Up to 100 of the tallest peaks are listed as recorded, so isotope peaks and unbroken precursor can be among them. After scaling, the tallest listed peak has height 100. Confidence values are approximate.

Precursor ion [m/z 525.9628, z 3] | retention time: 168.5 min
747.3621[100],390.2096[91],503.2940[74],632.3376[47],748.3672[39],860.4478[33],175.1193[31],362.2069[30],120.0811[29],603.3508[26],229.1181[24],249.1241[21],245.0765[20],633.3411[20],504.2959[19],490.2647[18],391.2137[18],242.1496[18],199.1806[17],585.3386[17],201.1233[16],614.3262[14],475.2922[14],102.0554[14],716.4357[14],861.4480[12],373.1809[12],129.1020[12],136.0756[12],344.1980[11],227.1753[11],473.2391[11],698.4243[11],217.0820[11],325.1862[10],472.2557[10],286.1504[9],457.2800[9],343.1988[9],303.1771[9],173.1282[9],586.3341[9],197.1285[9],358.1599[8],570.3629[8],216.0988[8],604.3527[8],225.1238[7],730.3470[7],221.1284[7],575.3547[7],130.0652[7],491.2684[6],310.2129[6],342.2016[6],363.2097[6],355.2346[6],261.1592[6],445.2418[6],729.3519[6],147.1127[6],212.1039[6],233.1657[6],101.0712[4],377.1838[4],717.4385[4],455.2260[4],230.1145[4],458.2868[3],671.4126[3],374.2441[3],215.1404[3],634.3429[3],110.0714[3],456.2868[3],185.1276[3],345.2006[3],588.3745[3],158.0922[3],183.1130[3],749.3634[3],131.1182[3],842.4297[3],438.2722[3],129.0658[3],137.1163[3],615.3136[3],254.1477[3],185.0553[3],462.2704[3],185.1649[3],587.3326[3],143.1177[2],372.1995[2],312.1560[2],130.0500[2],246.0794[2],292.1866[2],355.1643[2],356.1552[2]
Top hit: IQTFLLLDEISQR
Match confidence: almost certain, 99%
Modified residues: none
Formula: C71H118N18O22
Error: -0.2 ppm
Cleavages seen: 11 of 12
Protein's organism: Homo sapiens
Measured neutral mass: 1574.867 Da
Residues the ladder does not order: I1-Q2
Peak assignments: 175.1193 y1 | 303.1771 y2 | 390.2096 y3 | 503.2940 y4 | 632.3376 y5 | 747.3621 y6 | 860.4478 y7 | 242.1496 b2 | 343.1988 b3 | 490.2647 b4 | 603.3508 b5 | 716.4357 b6 | 158.0922 y1-NH3 | 286.1504 y2-NH3 | 372.1995 y3-H2O | 373.1809 y3-NH3 | 614.3262 y5-H2O | 615.3136 y5-NH3 | 729.3519 y6-H2O | 842.4297 y7-H2O | 225.1238 b2-NH3 | 325.1862 b3-H2O | 472.2557 b4-H2O | 473.2391 b4-NH3 | 585.3386 b5-H2O | 698.4243 b6-H2O | 462.2704 a4 | 575.3547 a5 | 173.1282 IS-CO internal | 183.1130 IS-H2O internal | 199.1806 LL-CO internal | 201.1233 IS internal | 212.1039 QT-H2O internal | 216.0988 SQ internal | 217.0820 DE-CO internal | 221.1284 TF-CO internal | 227.1753 LL internal | 229.1181 LD internal | 230.1145 QT internal | 233.1657 FL-CO internal | 245.0765 DE internal | 249.1241 TF internal | 261.1592 FL internal | 342.2016 LLD internal | 344.1980 TFL-H2O internal | 358.1599 LDE internal | 362.2069 TFL internal | 374.2441 FLL internal | 377.1838 QTF internal | 475.2922 TFLL internal | 101.0712 immonium Q | 102.0554 immonium E | 120.0811 immonium F | 246.0794 DE internal+i | 345.2006 TFL-H2O internal+i | 363.2097 TFL internal+i | 391.2137 y3+i | 491.2684 b4+i | 504.2959 y4+i | 604.3527 b5+i | 633.3411 y5+i | 634.3429 y5+2i | 717.4385 b6+i | 748.3672 y6+i | 861.4480 y7+i

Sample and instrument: Sample species: Homo sapiens. The sample: material: prostate tissue, formalin-fixed paraffin-embedded; method: Super-SILAC spike-in standard, SAX fractionation, Q Exactive; extract: whole cell protein extract, FASP digest. Protein digestion was performed with trypsin. Note that fragmentation was by HCD.